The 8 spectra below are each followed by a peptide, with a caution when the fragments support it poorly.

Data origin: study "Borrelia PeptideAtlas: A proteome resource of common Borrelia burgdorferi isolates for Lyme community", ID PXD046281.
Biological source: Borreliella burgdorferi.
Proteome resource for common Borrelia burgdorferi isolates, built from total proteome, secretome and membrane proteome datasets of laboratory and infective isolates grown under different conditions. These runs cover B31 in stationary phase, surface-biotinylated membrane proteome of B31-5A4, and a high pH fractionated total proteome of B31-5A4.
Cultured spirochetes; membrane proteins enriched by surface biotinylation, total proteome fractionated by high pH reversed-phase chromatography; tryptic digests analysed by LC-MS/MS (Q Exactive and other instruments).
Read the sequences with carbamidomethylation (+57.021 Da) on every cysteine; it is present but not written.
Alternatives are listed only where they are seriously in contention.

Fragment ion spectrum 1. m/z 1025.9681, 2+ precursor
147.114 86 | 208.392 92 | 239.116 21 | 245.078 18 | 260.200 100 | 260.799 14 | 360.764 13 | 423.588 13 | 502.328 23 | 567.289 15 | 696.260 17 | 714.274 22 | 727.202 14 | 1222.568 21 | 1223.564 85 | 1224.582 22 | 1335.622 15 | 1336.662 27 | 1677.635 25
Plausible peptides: unknown
Observed mass: 2049.922 Da

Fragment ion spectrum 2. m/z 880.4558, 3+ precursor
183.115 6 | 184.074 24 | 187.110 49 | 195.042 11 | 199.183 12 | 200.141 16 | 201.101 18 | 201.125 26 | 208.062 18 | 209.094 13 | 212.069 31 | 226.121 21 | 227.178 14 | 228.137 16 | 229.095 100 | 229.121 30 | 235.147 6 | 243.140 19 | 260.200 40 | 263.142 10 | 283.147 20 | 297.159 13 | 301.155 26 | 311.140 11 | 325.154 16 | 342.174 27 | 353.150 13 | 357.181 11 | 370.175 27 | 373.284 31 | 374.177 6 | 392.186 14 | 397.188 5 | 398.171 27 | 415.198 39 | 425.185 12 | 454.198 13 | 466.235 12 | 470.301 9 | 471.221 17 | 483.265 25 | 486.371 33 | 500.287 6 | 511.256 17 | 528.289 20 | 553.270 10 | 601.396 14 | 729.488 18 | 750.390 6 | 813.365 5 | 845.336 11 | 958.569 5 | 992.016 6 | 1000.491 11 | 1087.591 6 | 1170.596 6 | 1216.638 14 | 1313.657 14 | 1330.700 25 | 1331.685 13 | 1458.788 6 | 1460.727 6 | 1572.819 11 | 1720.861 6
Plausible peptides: {"SVNNIEVYFN[+0.9840]KNEENDKDILIK": 0.50, "SVNNIEVYFNKNEENDKDILIK selected as M+1": 0.35, "SVNNIEVYFNKN[+0.9840]EENDKDILIK": 0.10}
Observed mass: 2638.346 Da
Annotated peaks for the leading candidate:
183.115 6 "?" | 184.074 24 "?" | 187.110 49 "b2" | 195.042 11 "?" | 199.183 12 "?" | 200.141 16 "?" | 201.101 18 "?" | 201.125 26 "?" | 208.062 18 "?" | 209.094 13 "?" | 212.069 31 "?" | 226.121 21 "?" | 227.178 14 "?" | 228.137 16 "?" | 229.095 100 "?" | 229.121 30 "?" | 235.147 6 "?" | 243.140 19 "?" | 260.200 40 "y2" | 263.142 10 "?" | 283.147 20 "b3-H2O" | 297.159 13 "?" | 301.155 26 "b3" | 311.140 11 "?" | 325.154 16 "?" | 342.174 27 "?" | 353.150 13 "?" | 357.181 11 "int NIE" | 370.175 27 "?" | 373.284 31 "y3" | 374.177 6 "int EVY-H2O" | 392.186 14 "int EVY" | 397.188 5 "b4-H2O" | 398.171 27 "b4-NH3" | 415.198 39 "b4" | 425.185 12 "?" | 454.198 13 "?" | 466.235 12 "?" | 470.301 9 "int KDIL" | 471.221 17 "int NNIE" | 483.265 25 "?" | 486.371 33 "y4" | 500.287 6 "a5" | 511.256 17 "b5-NH3" | 528.289 20 "b5" | 553.270 10 "?" | 601.396 14 "y5" | 729.488 18 "y6" | 750.390 6 "?" | 813.365 5 "?" | 845.336 11 "?" | 958.569 5 "y8" | 992.016 6 "y16++" | 1000.491 11 "?" | 1087.591 6 "y9" | 1170.596 6 "?" | 1216.638 14 "y10" | 1313.657 14 "y11-NH3" | 1330.700 25 "y11" | 1331.685 13 "y11 isotope" | 1458.788 6 "y12" | 1460.727 6 "?" | 1572.819 11 "?" | 1720.861 6 "y14"

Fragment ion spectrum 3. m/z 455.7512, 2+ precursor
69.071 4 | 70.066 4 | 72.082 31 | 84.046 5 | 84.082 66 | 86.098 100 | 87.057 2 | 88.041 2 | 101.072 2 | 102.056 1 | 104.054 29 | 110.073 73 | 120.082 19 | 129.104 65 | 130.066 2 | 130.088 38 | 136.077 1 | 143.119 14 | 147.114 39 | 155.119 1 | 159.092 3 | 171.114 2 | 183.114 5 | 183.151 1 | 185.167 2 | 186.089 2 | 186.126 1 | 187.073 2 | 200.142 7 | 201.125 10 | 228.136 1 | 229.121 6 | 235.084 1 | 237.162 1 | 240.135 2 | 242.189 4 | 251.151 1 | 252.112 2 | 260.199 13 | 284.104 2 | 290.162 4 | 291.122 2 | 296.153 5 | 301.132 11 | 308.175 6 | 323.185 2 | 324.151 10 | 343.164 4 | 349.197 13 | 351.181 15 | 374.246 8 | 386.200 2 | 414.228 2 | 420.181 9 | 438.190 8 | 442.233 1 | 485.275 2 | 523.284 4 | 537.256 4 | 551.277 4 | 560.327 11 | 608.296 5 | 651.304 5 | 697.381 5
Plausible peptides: {"KIN[+0.9840]T[+79.9663]LLK": 0.50, "KINT[+79.9663]LLK selected as M+1": 0.40}
Deamidation and a 13C precursor both add about 1 Da.
Observed mass: 909.488 Da
Annotated peaks for the leading candidate:
69.071 4 "?" | 70.066 4 "?" | 72.082 31 "?" | 84.046 5 "?" | 84.082 66 "imm(K-NH3)" | 86.098 100 "imm(L/I)" | 87.057 2 "?" | 88.041 2 "?" | 101.072 2 "?" | 102.056 1 "?" | 104.054 29 "?" | 110.073 73 "?" | 120.082 19 "?" | 129.104 65 "y1-H2O" | 130.066 2 "?" | 130.088 38 "y1-NH3" | 136.077 1 "?" | 143.119 14 "?" | 147.114 39 "y1" | 155.119 1 "?" | 159.092 3 "?" | 171.114 2 "?" | 183.114 5 "?" | 183.151 1 "?" | 185.167 2 "?" | 186.089 2 "?" | 186.126 1 "?" | 187.073 2 "?" | 200.142 7 "?" | 201.125 10 "?" | 228.136 1 "?" | 229.121 6 "?" | 235.084 1 "?" | 237.162 1 "?" | 240.135 2 "?" | 242.189 4 "b2" | 251.151 1 "?" | 252.112 2 "?" | 260.199 13 "y2" | 284.104 2 "?" | 290.162 4 "?" | 291.122 2 "?" | 296.153 5 "?" | 301.132 11 "?" | 308.175 6 "?" | 323.185 2 "?" | 324.151 10 "?" | 343.164 4 "?" | 349.197 13 "?" | 351.181 15 "?" | 374.246 8 "?" | 386.200 2 "?" | 414.228 2 "?" | 420.181 9 "?" | 438.190 8 "?" | 442.233 1 "?" | 485.275 2 "?" | 523.284 4 "?" | 537.256 4 "y4-NH3" | 551.277 4 "?" | 560.327 11 "?" | 608.296 5 "?" | 651.304 5 "b5" | 697.381 5 "?"

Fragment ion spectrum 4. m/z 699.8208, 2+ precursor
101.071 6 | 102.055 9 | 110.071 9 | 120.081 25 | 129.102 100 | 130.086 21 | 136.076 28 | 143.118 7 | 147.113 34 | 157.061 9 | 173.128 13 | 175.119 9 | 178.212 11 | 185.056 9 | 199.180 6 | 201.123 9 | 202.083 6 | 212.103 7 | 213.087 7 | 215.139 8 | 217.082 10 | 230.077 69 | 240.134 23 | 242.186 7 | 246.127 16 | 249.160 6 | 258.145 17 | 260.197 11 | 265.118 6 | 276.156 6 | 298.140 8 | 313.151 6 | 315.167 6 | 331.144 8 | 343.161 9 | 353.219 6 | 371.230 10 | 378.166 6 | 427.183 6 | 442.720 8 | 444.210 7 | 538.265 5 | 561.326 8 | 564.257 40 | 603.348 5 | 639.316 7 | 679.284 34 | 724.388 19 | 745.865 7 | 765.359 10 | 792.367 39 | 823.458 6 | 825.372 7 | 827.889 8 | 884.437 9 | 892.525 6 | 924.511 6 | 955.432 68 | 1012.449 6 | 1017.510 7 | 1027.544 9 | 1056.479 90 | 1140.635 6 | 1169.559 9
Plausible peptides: {"DNITYIDACASR": 0.99}
Precursor mass error: +1.8 ppm
Intensity explained: 44%
Observed mass: 1397.627 Da
Order not shown by the fragments: D1-N2, A8-S11
Annotated peaks:
101.071 6 "?" | 102.055 9 "?" | 110.071 9 "?" | 120.081 25 "?" | 129.102 100 "?" | 130.086 21 "?" | 136.076 28 "imm(Y)" | 143.118 7 "?" | 147.113 34 "?" | 157.061 9 "?" | 173.128 13 "?" | 175.119 9 "y1" | 178.212 11 "?" | 185.056 9 "?" | 199.180 6 "?" | 201.123 9 "?" | 202.083 6 "a2" | 212.103 7 "?" | 213.087 7 "?" | 215.139 8 "int IT" | 217.082 10 "?" | 230.077 69 "b2" | 240.134 23 "?" | 242.186 7 "?" | 246.127 16 "?" | 249.160 6 "?" | 258.145 17 "?" | 260.197 11 "?" | 265.118 6 "int TY" | 276.156 6 "?" | 298.140 8 "?" | 313.151 6 "?" | 315.167 6 "a3" | 331.144 8 "y6-H2O++" | 343.161 9 "b3" | 353.219 6 "?" | 371.230 10 "?" | 378.166 6 "?" | 427.183 6 "b4-NH3" | 442.720 8 "?" | 444.210 7 "b4" | 538.265 5 "?" | 561.326 8 "?" | 564.257 40 "y5" | 603.348 5 "?" | 639.316 7 "?" | 679.284 34 "y6" | 724.388 19 "?" | 745.865 7 "?" | 765.359 10 "?" | 792.367 39 "y7" | 823.458 6 "?" | 825.372 7 "?" | 827.889 8 "?" | 884.437 9 "?" | 892.525 6 "?" | 924.511 6 "?" | 955.432 68 "y8" | 1012.449 6 "?" | 1017.510 7 "?" | 1027.544 9 "?" | 1056.479 90 "y9" | 1140.635 6 "?" | 1169.559 9 "y10"

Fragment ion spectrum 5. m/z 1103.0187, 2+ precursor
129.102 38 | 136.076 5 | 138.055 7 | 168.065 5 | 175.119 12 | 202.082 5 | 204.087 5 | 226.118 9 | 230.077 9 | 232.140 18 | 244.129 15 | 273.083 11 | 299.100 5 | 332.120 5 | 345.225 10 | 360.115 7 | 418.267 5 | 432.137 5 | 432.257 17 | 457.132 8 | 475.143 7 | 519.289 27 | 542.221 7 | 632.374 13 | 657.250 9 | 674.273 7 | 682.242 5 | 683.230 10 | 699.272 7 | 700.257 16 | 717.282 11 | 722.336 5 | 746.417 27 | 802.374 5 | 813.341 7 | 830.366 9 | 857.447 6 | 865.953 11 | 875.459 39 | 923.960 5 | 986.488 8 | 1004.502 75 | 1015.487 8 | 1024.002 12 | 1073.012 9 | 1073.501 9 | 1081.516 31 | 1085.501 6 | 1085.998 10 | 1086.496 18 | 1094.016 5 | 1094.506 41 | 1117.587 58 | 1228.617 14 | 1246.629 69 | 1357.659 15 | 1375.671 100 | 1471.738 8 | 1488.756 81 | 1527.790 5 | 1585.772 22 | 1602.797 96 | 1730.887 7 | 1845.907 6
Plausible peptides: {"[+42.0106]-DN[+0.9840]SDKNLEEIEENLSSIGR": 0.90}
Precursor mass error: +6.7 ppm
Intensity explained: 70%
Observed mass: 2204.023 Da
Order not shown by the fragments: D1-S3
Annotated peaks:
129.102 38 "?" | 136.076 5 "?" | 138.055 7 "?" | 168.065 5 "?" | 175.119 12 "y1" | 202.082 5 "?" | 204.087 5 "?" | 226.118 9 "?" | 230.077 9 "?" | 232.140 18 "y2" | 244.129 15 "int DK" | 273.083 11 "?" | 299.100 5 "?" | 332.120 5 "?" | 345.225 10 "y3" | 360.115 7 "?" | 418.267 5 "?" | 432.137 5 "?" | 432.257 17 "y4" | 457.132 8 "?" | 475.143 7 "?" | 519.289 27 "y5" | 542.221 7 "?" | 632.374 13 "y6" | 657.250 9 "?" | 674.273 7 "?" | 682.242 5 "?" | 683.230 10 "?" | 699.272 7 "?" | 700.257 16 "?" | 717.282 11 "?" | 722.336 5 "?" | 746.417 27 "y7" | 802.374 5 "?" | 813.341 7 "?" | 830.366 9 "?" | 857.447 6 "y8-H2O" | 865.953 11 "y15++" | 875.459 39 "y8" | 923.960 5 "?" | 986.488 8 "y9-H2O" | 1004.502 75 "y9" | 1015.487 8 "y18-H2O++" | 1024.002 12 "?" | 1073.012 9 "?" | 1073.501 9 "?" | 1081.516 31 "?" | 1085.501 6 "?" | 1085.998 10 "?" | 1086.496 18 "?" | 1094.016 5 "prec-H2O++" | 1094.506 41 "prec-NH3++" | 1117.587 58 "y10" | 1228.617 14 "y11-H2O" | 1246.629 69 "y11" | 1357.659 15 "y12-H2O" | 1375.671 100 "y12" | 1471.738 8 "y13-NH3" | 1488.756 81 "y13" | 1527.790 5 "?" | 1585.772 22 "y14-NH3" | 1602.797 96 "y14" | 1730.887 7 "y15" | 1845.907 6 "y16"

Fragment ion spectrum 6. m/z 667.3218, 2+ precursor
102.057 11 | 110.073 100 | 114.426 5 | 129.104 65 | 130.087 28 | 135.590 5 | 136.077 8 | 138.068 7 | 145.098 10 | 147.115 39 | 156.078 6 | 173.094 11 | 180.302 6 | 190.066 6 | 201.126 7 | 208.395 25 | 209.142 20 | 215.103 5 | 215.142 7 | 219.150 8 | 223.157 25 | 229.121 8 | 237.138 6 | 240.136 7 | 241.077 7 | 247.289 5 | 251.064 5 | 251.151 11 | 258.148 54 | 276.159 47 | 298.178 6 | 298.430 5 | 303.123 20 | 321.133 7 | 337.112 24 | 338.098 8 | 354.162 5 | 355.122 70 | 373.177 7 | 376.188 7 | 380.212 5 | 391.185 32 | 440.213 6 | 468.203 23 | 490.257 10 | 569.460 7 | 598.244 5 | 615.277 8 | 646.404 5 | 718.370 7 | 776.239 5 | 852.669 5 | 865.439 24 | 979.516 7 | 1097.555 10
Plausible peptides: no reliable match
Observed mass: 1332.629 Da

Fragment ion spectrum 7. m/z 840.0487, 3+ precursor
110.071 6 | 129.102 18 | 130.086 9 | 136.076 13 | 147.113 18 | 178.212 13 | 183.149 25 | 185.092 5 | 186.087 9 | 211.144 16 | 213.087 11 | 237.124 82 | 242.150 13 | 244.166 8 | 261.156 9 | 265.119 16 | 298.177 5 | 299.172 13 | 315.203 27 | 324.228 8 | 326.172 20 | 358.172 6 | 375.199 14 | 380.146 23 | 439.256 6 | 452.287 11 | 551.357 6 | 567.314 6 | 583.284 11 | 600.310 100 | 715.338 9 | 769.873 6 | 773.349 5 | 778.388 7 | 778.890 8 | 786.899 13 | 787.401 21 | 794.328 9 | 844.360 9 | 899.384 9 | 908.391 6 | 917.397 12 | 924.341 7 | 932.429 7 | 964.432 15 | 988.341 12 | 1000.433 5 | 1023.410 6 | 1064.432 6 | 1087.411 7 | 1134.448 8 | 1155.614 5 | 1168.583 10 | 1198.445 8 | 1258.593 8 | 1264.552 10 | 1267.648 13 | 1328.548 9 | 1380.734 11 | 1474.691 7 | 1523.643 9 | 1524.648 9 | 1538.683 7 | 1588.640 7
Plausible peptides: {"TYDPILQVGSNQHM[+15.9949]SDDPGANNK selected as M+1": 0.85, "something unlisted": 0.15}
Intensity explained: 66%
Observed mass: 2517.124 Da (M+1 peak)
Order not shown by the fragments: T1-Y2, P4-I5, L6-V8, G9-H13, S15-D16, P18-A20
Annotated peaks:
110.071 6 "imm(H)" | 129.102 18 "y1-H2O" | 130.086 9 "y1-NH3" | 136.076 13 "imm(Y)" | 147.113 18 "y1" | 178.212 13 "?" | 183.149 25 "int PI-CO" | 185.092 5 "int DP-CO" | 186.087 9 "int AN" | 211.144 16 "int PI" | 213.087 11 "int DP" | 237.124 82 "a2" | 242.150 13 "int LQ" | 244.166 8 "?" | 261.156 9 "y2" | 265.119 16 "b2" | 298.177 5 "?" | 299.172 13 "?" | 315.203 27 "?" | 324.228 8 "int PIL" | 326.172 20 "int DPI" | 358.172 6 "y7++" | 375.199 14 "y3" | 380.146 23 "b3" | 439.256 6 "int DPIL" | 452.287 11 "int PILQ" | 551.357 6 "int PILQV" | 567.314 6 "?" | 583.284 11 "y6-NH3" | 600.310 100 "y6" | 715.338 9 "y7" | 769.873 6 "?" | 773.349 5 "?" | 778.388 7 "?" | 778.890 8 "?" | 786.899 13 "?" | 787.401 21 "?" | 794.328 9 "y15++" | 844.360 9 "?" | 899.384 9 "y9-H2O" | 908.391 6 "?" | 917.397 12 "y9" | 924.341 7 "?" | 932.429 7 "y18-CH4SO++" | 964.432 15 "y18++" | 988.341 12 "?" | 1000.433 5 "y10-CH4SO" | 1023.410 6 "?" | 1064.432 6 "y10" | 1087.411 7 "?" | 1134.448 8 "?" | 1155.614 5 "?" | 1168.583 10 "?" | 1198.445 8 "?" | 1258.593 8 "?" | 1264.552 10 "?" | 1267.648 13 "?" | 1328.548 9 "?" | 1380.734 11 "?" | 1474.691 7 "?" | 1523.643 9 "y15-CH4SO" | 1524.648 9 "y15-CH4SO isotope" | 1538.683 7 "?" | 1588.640 7 "?"

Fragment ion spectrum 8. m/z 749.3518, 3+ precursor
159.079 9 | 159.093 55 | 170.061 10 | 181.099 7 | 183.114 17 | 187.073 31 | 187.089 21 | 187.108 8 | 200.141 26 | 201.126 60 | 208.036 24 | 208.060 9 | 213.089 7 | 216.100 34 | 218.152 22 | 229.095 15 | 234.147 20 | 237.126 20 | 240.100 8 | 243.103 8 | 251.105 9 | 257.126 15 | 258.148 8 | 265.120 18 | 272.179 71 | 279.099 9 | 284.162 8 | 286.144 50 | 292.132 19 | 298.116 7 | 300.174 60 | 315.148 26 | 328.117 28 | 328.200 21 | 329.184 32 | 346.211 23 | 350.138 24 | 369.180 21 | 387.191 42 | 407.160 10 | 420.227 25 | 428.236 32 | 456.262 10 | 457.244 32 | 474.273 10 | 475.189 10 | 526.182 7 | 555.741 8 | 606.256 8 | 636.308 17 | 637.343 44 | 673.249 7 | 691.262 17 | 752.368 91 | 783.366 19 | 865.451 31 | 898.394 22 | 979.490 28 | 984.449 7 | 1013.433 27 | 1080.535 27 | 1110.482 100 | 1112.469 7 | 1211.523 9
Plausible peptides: {"IWQMNNNTYTNIDYQQAK selected as M+1": 0.60, "IWQMNNN[+0.9840]TYTNIDYQQAK": 0.10, "IWQMN[+0.9840]NNTYTNIDYQQAK": 0.10, "IWQMNN[+0.9840]NTYTNIDYQQAK": 0.10}
Observed mass: 2245.034 Da (M+1 peak)
Annotated peaks for the leading candidate:
159.079 9 "?" | 159.093 55 "imm(W)" | 170.061 10 "?" | 181.099 7 "?" | 183.114 17 "?" | 187.073 31 "?" | 187.089 21 "?" | 187.108 8 "?" | 200.141 26 "y2-H2O" | 201.126 60 "y2-NH3" | 208.036 24 "?" | 208.060 9 "?" | 213.089 7 "?" | 216.100 34 "int NT" | 218.152 22 "y2" | 229.095 15 "int NN" | 234.147 20 "?" | 237.126 20 "int TY-CO" | 240.100 8 "?" | 243.103 8 "?" | 251.105 9 "int DY-CO" | 257.126 15 "int QQ" | 258.148 8 "?" | 265.120 18 "int TY" | 272.179 71 "a2" | 279.099 9 "int DY" | 284.162 8 "?" | 286.144 50 "?" | 292.132 19 "int YQ" | 298.116 7 "?" | 300.174 60 "b2" | 315.148 26 "int WQ" | 328.117 28 "?" | 328.200 21 "y3-H2O" | 329.184 32 "y3-NH3" | 346.211 23 "y3" | 350.138 24 "?" | 369.180 21 "?" | 387.191 42 "?" | 407.160 10 "int DYQ" | 420.227 25 "?" | 428.236 32 "b3" | 456.262 10 "y4-H2O" | 457.244 32 "y4-NH3" | 474.273 10 "y4" | 475.189 10 "?" | 526.182 7 "?" | 555.741 8 "?" | 606.256 8 "?" | 636.308 17 "?" | 637.343 44 "y5" | 673.249 7 "?" | 691.262 17 "?" | 752.368 91 "y6" | 783.366 19 "?" | 865.451 31 "y7" | 898.394 22 "?" | 979.490 28 "y8" | 984.449 7 "b8-H2O" | 1013.433 27 "?" | 1080.535 27 "y9" | 1110.482 100 "?" | 1112.469 7 "?" | 1211.523 9 "?"